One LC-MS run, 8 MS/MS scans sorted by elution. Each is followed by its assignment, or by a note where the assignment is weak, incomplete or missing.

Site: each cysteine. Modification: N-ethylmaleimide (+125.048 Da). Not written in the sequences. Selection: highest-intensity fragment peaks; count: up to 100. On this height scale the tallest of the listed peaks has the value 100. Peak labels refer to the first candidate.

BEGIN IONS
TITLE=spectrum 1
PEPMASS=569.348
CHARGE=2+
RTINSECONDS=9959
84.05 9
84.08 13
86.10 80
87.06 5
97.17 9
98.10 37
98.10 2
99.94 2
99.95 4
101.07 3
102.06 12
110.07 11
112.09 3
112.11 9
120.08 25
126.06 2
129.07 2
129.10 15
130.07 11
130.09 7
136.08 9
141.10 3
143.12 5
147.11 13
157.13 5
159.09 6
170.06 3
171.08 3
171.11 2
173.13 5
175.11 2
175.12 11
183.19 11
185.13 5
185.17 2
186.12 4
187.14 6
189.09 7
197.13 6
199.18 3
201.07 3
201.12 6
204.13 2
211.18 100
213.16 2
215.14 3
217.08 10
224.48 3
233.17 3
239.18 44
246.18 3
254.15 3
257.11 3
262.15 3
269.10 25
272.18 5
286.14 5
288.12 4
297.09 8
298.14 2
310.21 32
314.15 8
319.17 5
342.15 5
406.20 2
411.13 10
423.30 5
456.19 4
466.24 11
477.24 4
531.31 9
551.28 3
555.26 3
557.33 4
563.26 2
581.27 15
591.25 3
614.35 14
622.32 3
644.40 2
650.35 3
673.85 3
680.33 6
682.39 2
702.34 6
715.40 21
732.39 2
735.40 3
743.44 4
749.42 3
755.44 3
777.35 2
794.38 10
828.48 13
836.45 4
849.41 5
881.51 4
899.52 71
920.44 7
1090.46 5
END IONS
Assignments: 147.11 is y1 +K | 557.33 is y5 | 614.35 is y6 +G | 715.40 is y7 +T | 828.48 is y8 +L | 899.52 is y9 +A | 239.18 is b2 +[Delta:H(2)C(2)]-IV | 310.21 is b3 +A | 423.30 is b4 +L | 129.10 is y1-H2O | 130.09 is y1-NH3 | 881.51 is y9-H2O | 112.11 is a1 | 211.18 is a2 | 143.12 is internal VA-CO | 157.13 is internal AL-CO | 171.11 is internal VA | 185.13 is internal AL | 187.14 is internal LT-CO | 197.13 is internal LT-H2O | 215.14 is internal LT | 298.14 is internal PEA | 84.05 is imm(E-H2O) | 84.08 is imm(K-NH3) | 86.10 is imm(L/I) | 102.06 is imm(E)
Proposed sequence: [Delta:H(2)C(2)]-IVALTGPEALK
Certainty: likely
Neutral mass: 1136.681 Da

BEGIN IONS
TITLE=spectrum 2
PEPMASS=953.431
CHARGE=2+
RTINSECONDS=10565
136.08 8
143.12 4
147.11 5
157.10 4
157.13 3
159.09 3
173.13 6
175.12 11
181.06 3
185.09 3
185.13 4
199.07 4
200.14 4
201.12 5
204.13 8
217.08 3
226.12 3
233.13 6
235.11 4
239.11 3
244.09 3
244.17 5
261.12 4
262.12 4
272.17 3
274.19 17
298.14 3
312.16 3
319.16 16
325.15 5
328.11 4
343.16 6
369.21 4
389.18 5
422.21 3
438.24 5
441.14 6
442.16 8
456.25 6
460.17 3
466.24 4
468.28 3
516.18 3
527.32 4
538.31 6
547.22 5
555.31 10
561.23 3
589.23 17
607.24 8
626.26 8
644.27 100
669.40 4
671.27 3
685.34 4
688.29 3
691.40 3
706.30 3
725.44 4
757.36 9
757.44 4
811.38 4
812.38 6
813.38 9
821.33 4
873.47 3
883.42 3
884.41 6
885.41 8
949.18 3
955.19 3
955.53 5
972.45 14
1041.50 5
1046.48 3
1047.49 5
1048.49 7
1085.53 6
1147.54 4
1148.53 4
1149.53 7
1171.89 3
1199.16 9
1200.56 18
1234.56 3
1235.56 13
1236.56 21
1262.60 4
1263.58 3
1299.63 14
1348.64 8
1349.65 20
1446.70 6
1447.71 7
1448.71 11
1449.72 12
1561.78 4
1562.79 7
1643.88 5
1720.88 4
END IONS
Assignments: 147.11 is y1 +K | 204.13 is y2 +G | 319.16 is y3 +N[Deamidated] | 547.22 is y4 +C | 644.27 is y5 +P | 757.36 is y6 +I | 885.41 is y7 +Q | 972.45 is y8 +S | 1085.53 is y9 +L | 1200.56 is y10 +D | 1299.63 is y11 +V | 1446.70 is y12 +F | 217.08 is b2 +ES | 460.17 is b4 +EN | 607.24 is b5 +F | 706.30 is b6 +V | 821.33 is b7 +D | 1262.60 is b11 | 199.07 is b2-H2O | 328.11 is b3-H2O | 442.16 is b4-H2O | 589.23 is b5-H2O | 688.29 is b6-H2O | 173.13 is internal LS-CO | 201.12 is internal LS | 244.09 is internal EN | 262.12 is internal NF | 441.14 is internal PCN[Deamidated] | 1447.71 is y12 isotope | 1448.71 is y12 2nd isotope | 1449.72 is y12 3rd isotope
Proposed sequence: ESENFVDLSQIPCN[Deamidated]GK
Certainty: confident
Molecular formula: C81H124N20O31S
Explained intensity: 47%
Backbone bonds with an ion: 13 of 15
Neutral mass: 1904.847 Da

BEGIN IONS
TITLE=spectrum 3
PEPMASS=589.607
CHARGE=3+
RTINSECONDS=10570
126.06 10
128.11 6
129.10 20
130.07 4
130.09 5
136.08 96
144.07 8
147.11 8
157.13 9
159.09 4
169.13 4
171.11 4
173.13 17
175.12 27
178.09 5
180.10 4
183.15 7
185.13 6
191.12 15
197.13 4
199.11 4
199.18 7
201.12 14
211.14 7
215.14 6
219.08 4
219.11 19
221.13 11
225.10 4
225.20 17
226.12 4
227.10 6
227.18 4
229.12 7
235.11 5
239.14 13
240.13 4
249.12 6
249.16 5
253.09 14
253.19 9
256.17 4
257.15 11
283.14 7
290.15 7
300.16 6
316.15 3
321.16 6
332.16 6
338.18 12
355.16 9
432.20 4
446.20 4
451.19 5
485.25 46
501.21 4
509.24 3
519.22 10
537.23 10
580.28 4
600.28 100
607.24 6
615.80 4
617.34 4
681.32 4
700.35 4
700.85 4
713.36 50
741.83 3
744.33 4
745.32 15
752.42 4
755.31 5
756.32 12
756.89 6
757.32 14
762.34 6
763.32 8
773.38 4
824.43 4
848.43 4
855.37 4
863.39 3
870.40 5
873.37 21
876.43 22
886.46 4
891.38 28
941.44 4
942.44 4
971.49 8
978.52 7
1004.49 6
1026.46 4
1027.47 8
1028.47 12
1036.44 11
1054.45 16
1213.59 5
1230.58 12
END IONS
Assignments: 175.12 is y1 +R | 338.18 is y2 +Y | 485.25 is y3 +F | 600.28 is y4 +D | 713.36 is y5 +L | 876.43 is y6 +Y | 1004.49 is y7 +Q | 1230.58 is y9 +PE | 615.80 is y9 2+ | 741.83 is y11 2+ +DH | 537.23 is b4 | 763.32 is b6 +PE | 891.38 is b7 +Q | 446.20 is b7 2+ | 1054.45 is b8 +Y | 321.16 is y2-NH3 | 519.22 is b4-H2O | 745.32 is b6-H2O | 873.37 is b7-H2O | 1036.44 is b8-H2O | 144.07 is a1 | 257.15 is a2 | 509.24 is a4 | 863.39 is a7 | 1026.46 is a8 | 199.11 is internal PE-CO | 201.12 is internal LD-CO | 225.10 is internal DH-CO | 227.10 is internal PE | 229.12 is internal LD | 253.09 is internal DH | 355.16 is internal PEQ | 136.08 is imm(Y)
Proposed sequence: [Acetyl]-ELDHPEQYLDFYR
Certainty: likely
Neutral mass: 1765.799 Da

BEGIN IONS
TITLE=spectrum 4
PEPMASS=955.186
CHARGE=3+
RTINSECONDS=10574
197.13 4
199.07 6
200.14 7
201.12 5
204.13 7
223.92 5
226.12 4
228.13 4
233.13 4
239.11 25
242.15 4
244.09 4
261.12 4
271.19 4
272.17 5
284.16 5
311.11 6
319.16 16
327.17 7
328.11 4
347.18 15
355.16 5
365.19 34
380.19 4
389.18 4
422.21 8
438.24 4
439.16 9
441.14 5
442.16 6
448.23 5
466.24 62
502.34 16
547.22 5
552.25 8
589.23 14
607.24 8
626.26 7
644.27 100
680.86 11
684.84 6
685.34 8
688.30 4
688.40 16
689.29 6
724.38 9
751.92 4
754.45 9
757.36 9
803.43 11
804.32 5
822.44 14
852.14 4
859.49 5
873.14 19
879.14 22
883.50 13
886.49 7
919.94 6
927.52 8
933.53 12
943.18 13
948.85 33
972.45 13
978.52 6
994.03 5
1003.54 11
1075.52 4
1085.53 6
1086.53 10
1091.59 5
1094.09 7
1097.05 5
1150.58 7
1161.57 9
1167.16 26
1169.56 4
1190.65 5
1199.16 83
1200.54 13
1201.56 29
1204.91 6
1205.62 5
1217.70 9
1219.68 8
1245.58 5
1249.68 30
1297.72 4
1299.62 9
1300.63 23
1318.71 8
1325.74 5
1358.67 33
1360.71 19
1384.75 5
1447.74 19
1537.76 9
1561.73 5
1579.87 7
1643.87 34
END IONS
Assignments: 502.34 is y4 | 688.40 is y6 +AD | 803.43 is y7 +D | 1003.54 is y9 +SI | 1150.58 is y10 +M[Oxidation] | 1360.71 is y12 +PI | 680.86 is y12 2+ | 1447.74 is y13 +S | 724.38 is y13 2+ | 1643.87 is y15 +PV | 822.44 is y15 2+ | 886.49 is y16 2+ +K | 994.03 is y18 2+ +TN | 1094.09 is y20 2+ +SI | 1199.16 is y22 2+ +PL | 1249.68 is y23 2+ +T | 879.14 is y24 3+ +H | 228.13 is b2 +NL | 365.19 is b3 +H | 466.24 is b4 +T | 1091.59 is b10 | 1219.68 is b11 +K | 751.92 is b14 2+ +PVS | 1579.87 is y15-CH4SO | 1167.16 is y22-CH4SO 2+ | 1190.65 is y22-NH3 2+ | 347.18 is b3-H2O | 448.23 is b4-H2O | 200.14 is a2 | 438.24 is a4 | 948.85 is precursor-H2O 3+ | 197.13 is internal PV | 201.12 is internal LS | 239.11 is internal HT | 284.16 is internal PVS
Proposed sequence: NLHTPLSITNKPVSPIM[Oxidation]SIDADTLIR via the M+1 peak
Certainty: confident
Molecular formula: C125H212N34O40S
Explained intensity: 48%
Backbone bonds with an ion: 14 of 25
Neutral mass: 2862.536 Da (M+1 peak)

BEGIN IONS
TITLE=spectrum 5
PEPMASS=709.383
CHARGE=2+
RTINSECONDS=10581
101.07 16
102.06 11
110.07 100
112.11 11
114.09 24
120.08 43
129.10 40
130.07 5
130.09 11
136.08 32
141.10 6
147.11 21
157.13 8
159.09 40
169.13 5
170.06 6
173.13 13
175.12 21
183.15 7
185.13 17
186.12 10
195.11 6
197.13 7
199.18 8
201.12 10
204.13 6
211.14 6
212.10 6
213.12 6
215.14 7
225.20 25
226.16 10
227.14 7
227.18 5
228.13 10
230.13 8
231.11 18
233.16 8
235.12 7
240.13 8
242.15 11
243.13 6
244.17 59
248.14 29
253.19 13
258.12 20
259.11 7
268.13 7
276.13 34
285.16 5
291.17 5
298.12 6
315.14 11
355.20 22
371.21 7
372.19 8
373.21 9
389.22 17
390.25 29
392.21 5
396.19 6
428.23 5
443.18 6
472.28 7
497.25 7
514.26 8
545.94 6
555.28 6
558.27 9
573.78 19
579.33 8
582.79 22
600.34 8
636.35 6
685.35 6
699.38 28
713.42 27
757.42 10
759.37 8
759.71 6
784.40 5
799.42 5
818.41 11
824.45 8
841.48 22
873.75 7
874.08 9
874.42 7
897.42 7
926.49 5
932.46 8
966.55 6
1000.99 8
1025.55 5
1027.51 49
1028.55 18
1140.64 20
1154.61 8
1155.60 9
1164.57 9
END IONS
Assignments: 147.11 is y1 +K | 244.17 is y2 +P | 373.21 is y3 +E | 472.28 is y4 +V | 600.34 is y5 +Q | 713.42 is y6 +L | 841.48 is y7 +Q | 1140.64 is y9 +IW | 276.13 is b2 +QF | 389.22 is b3 +I | 129.10 is y1-H2O | 130.09 is y1-NH3 | 226.16 is y2-H2O | 227.14 is y2-NH3 | 355.20 is y3-H2O | 824.45 is y7-NH3 | 258.12 is b2-H2O | 259.11 is b2-NH3 | 371.21 is b3-H2O | 372.19 is b3-NH3 | 558.27 is b4-NH3 | 685.35 is b5-H2O | 799.42 is b6-NH3 | 926.49 is b7-H2O | 1025.55 is b8-H2O | 1154.61 is b9-H2O | 101.07 is a1 | 248.14 is a2 | 699.38 is precursor-H2O 2+ | 428.23 is internal IWQ | 102.06 is imm(E) | 120.08 is imm(F) | 159.09 is imm(W) | 1155.60 is b9-H2O isotope
Proposed sequence: QFIWQLQVEPK via the M+2 peak
Certainty: probable
Molecular formula: C68H102N16O17
Explained intensity: 43%
Backbone bonds with an ion: 9 of 10
Neutral mass: 1416.751 Da (M+2 peak)

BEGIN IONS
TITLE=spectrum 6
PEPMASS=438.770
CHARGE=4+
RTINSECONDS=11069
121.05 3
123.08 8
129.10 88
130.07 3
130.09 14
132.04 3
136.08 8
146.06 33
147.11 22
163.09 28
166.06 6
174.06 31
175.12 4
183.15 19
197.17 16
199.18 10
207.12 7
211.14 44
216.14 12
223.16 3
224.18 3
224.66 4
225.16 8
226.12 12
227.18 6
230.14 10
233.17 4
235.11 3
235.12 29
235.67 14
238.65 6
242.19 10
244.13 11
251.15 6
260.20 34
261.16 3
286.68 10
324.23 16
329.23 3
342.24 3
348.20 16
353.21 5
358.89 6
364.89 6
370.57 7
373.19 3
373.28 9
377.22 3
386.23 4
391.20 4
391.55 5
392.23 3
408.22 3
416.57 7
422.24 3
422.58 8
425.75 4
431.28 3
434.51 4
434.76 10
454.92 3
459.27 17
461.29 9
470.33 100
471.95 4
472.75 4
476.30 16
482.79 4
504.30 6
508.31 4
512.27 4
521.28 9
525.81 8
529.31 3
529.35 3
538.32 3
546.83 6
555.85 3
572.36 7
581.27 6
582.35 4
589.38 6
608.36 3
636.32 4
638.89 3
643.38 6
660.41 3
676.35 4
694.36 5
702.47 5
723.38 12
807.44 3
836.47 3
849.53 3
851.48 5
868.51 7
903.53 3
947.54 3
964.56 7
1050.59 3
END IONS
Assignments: 147.11 is y1 +K | 260.20 is y2 +L | 373.28 is y3 +L | 470.33 is y4 +P | 235.67 is y4 2+ | 660.41 is y5 +W[Trp->Kynurenin] | 903.53 is y7 +DK | 1050.59 is y8 +F | 525.81 is y8 2+ | 582.35 is y9 2+ +I | 638.89 is y10 2+ +L | 471.95 is y11 3+ +H | 504.30 is y12 3+ +P | 242.19 is b2 +KL | 476.30 is b4 +PH | 238.65 is b4 2+ | 589.38 is b5 +L | 702.47 is b6 +I | 849.53 is b7 +F | 964.56 is b8 +D | 482.79 is b8 2+ | 546.83 is b9 2+ +K | 364.89 is b9 3+ | 129.10 is y1-H2O | 130.09 is y1-NH3 | 643.38 is y5-NH3 | 224.18 is b2-H2O | 225.16 is b2-NH3 | 459.27 is b4-NH3 | 230.14 is b4-NH3 2+ | 572.36 is b5-NH3 | 286.68 is b5-NH3 2+ | 947.54 is b8-NH3 | 538.32 is b9-NH3 2+ | 434.51 is precursor-NH3 4+ | 324.23 is internal PLL | 348.20 is internal LPH | 391.20 is internal FDK | 461.29 is internal LPHL | 529.31 is internal KW[Trp->Kynurenin]PL | 581.27 is internal FDKW[Trp->Kynurenin] | 608.36 is internal PHLIF | 723.38 is internal PHLIFD
Proposed sequence: KLPHLIFDKW[Trp->Kynurenin]PLLK
Certainty: probable
Molecular formula: C87H138N20O18
Explained intensity: 53%
Backbone bonds with an ion: 12 of 13
Neutral mass: 1751.051 Da

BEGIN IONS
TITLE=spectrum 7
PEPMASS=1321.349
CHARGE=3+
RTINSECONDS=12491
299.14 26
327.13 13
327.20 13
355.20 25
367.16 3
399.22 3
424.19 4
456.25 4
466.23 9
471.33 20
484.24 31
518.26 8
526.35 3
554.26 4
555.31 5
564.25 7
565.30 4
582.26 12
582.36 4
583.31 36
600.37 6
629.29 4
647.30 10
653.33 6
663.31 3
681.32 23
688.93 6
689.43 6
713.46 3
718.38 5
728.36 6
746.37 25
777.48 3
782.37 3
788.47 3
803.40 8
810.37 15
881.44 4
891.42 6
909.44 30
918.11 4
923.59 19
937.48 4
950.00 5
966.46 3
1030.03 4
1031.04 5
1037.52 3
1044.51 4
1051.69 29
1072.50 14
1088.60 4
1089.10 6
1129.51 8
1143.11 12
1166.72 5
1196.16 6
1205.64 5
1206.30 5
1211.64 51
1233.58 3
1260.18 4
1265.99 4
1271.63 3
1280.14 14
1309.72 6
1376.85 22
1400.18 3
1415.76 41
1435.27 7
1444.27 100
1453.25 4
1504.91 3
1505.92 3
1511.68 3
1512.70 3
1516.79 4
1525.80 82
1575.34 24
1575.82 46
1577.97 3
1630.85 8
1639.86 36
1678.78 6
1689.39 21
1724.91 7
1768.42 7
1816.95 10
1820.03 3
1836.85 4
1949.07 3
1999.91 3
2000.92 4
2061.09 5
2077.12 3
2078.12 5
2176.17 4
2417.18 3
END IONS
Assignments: 471.33 is y4 | 600.37 is y5 +E | 713.46 is y6 +I | 923.59 is y8 +PL | 1051.69 is y9 +K | 526.35 is y9 2+ | 1166.72 is y10 +D | 1376.85 is y12 +PL | 688.93 is y12 2+ | 1504.91 is y13 +Q | 788.47 is y14 2+ +A | 1820.03 is y16 +ED | 1949.07 is y17 +E | 2077.12 is y18 +Q | 2176.17 is y19 +V | 1088.60 is y19 2+ | 1260.18 is y22 2+ +ETI | 1309.72 is y23 2+ +V | 1415.76 is y25 2+ +PD | 1444.27 is y26 2+ +G | 1525.80 is y27 2+ +Y | 1575.34 is y28 2+ +V | 1639.86 is y29 2+ +E | 1689.39 is y30 2+ +V | 1724.91 is y31 2+ +A | 1768.42 is y32 2+ +S | 1816.95 is y33 2+ +P | 1211.64 is y33 3+ | 1265.99 is y34 3+ +Y | 327.13 is b2 +YY | 424.19 is b3 +P | 582.26 is b5 +SA | 681.32 is b6 +V | 810.37 is b7 +E | 909.44 is b8 +V | 1072.50 is b9 +Y | 1129.51 is b10 +G | 582.36 is y5-H2O | 1435.27 is y26-H2O 2+ | 1516.79 is y27-H2O 2+ | 1630.85 is y29-H2O 2+ | 564.25 is b5-H2O | 663.31 is b6-H2O | 891.42 is b8-H2O | 299.14 is a2 | 554.26 is a5 | 653.33 is a6 | 782.37 is a7 | 881.44 is a8 | 1044.51 is a9 | 355.20 is internal PSAV | 399.22 is internal AVEV | 484.24 is internal PSAVE | 583.31 is internal PSAVEV | 689.43 is y12 2+ isotope | 1089.10 is y19 2+ isotope | 1505.92 is y13 isotope | 2078.12 is y18 isotope
Proposed sequence: YYPSAVEVYGPDVETIVQEEDAQPLDKPLIEPVKK via the M+3 peak
Certainty: confident
Molecular formula: C181H280N40O59
Explained intensity: 76%
Backbone bonds with an ion: 25 of 34
Neutral mass: 3961.025 Da (M+3 peak)

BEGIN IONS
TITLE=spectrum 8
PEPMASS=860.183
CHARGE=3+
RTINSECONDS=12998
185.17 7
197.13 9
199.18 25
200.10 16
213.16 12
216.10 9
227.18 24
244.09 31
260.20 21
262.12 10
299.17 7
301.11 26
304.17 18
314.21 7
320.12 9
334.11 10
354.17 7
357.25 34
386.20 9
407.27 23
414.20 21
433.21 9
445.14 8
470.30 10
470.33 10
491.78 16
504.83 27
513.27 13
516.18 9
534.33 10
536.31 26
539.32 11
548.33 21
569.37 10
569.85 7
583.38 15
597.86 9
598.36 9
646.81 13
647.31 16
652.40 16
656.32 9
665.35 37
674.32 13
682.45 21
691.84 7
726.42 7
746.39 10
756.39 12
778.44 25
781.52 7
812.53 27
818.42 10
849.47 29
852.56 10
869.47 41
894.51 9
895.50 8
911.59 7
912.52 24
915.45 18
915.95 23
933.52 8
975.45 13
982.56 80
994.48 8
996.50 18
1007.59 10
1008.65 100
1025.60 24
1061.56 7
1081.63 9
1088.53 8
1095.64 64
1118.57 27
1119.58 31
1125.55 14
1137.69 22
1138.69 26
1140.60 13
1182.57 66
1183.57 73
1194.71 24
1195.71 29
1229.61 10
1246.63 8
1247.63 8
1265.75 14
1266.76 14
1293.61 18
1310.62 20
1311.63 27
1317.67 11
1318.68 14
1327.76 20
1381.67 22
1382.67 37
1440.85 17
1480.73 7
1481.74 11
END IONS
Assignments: 260.20 is y2 +IK | 357.25 is y3 +P | 470.33 is y4 +L | 812.53 is y8 | 911.59 is y9 +V | 1008.65 is y10 +P | 504.83 is y10 2+ | 1137.69 is y11 +E | 1327.76 is y12 +W[Trp->Kynurenin] | 1440.85 is y13 +L | 227.18 is b2 +IL | 314.21 is b3 +S | 912.52 is b9 | 1025.60 is b10 +L | 1138.69 is b11 +I | 652.40 is b7-H2O | 894.51 is b9-H2O | 895.50 is b9-NH3 | 1007.59 is b10-H2O | 199.18 is a2 | 433.21 is internal LW[Trp->Kynurenin]E | 539.32 is internal PVGATL
Proposed sequence: ILSLTAANQLILW[Trp->Kynurenin]EPVGATLLPIK
Certainty: probable
Molecular formula: C121H204N28O33
Explained intensity: 25%
Backbone bonds with an ion: 13 of 23
Neutral mass: 2577.527 Da

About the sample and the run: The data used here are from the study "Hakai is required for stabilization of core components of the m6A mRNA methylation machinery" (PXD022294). The sample material stems from Drosophila melanogaster. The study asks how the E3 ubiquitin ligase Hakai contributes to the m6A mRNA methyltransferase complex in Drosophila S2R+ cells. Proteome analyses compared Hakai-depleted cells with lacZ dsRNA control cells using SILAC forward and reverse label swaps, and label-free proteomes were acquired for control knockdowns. Experimental condition: strain: S2R+; material: cells; genotype: control knockdown (lacZ dsRNA). Enzymatic digestion was performed using trypsin. Mass spectrometer: Q Exactive Plus. Fragmentation method: HCD.